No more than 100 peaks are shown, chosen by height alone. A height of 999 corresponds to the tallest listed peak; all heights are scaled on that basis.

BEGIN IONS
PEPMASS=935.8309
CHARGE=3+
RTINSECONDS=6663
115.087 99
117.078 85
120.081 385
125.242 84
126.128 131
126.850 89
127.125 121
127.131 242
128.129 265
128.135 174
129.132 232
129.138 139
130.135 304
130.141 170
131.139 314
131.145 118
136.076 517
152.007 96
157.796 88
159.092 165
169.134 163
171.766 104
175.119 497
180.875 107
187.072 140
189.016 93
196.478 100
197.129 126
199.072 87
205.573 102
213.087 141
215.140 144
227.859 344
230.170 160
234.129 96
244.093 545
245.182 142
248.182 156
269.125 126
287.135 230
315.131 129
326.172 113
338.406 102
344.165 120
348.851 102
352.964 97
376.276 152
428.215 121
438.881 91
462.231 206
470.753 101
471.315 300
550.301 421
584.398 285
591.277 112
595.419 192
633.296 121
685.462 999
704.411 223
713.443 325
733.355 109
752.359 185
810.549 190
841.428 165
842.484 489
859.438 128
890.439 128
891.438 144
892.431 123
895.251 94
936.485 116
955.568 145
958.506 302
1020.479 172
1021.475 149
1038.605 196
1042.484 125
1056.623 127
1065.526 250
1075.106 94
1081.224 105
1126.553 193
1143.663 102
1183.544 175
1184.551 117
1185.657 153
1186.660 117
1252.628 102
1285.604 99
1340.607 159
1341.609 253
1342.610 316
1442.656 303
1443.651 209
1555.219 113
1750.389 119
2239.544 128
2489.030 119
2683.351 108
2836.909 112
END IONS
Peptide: [TMT6plex]-QLLEELTELPVM[Oxidation]VELASDFLDR
Estimated confidence: firm
Theoretical neutral mass: 2804.4721 Da | Bond coverage: 11 of 21 | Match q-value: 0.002 | Order taken from the database: Q1-L2, L9-V13, E14-A16, S17-D18, F19-D21
Fragment ions: 120.081 F immonium; 126.128 reporter ion; 127.125 reporter ion; 127.131 reporter ion; 128.129 reporter ion; 128.135 reporter ion; 129.132 reporter ion; 129.138 reporter ion; 130.135 reporter ion; 130.141 reporter ion; 131.139 reporter ion; 131.145 reporter ion; 175.119 y1; 230.170 intact tag; 344.165 int(PVM[Oxidation]); 471.315 b2; 550.301 y4; 584.398 b3; 713.443 b4; 752.359 y6; 842.484 b5; 955.568 b6; 1038.605 b7-H2O; 1056.623 b7; 1065.526 y9; 1185.657 b8; 1186.660 b8 isotope

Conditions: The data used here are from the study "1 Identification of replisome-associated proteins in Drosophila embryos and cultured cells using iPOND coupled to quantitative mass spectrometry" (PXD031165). The sample is from Drosophila melanogaster. Sample details: extract: iPOND streptavidin pull-down of EdU-labelled nascent chromatin; multiplexed conditions: EdU pulse and thymidine chase replicates. Enzyme: trypsin. Fragmentation: HCD.